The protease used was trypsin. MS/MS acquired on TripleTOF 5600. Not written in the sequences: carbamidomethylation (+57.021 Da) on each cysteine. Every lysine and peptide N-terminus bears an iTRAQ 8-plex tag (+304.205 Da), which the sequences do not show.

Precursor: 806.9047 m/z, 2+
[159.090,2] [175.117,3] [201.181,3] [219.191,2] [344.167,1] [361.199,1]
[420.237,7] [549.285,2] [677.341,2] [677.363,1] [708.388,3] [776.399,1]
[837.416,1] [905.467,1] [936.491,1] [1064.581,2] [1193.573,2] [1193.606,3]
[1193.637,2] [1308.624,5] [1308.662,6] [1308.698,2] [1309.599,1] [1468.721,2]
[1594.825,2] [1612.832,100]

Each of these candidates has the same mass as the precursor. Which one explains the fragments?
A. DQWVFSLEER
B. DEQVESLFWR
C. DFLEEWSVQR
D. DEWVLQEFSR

B, sequence DEQVESLFWR. Matched fragment ions of the b and y series: 3 for A, 11 for B, 3 for C and 4 for D.

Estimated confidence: 99%
What each peak is: 159.090 imm W, 175.117 y(1), 344.167 y(2)-NH3, 361.199 y(2), 420.237 b(1), 549.285 b(2), 677.341 b(3), 708.388 y(5), 776.399 b(4), 837.416 y(6), 905.467 b(5), 936.491 y(7), 1193.606 y(9), 1612.832 precursor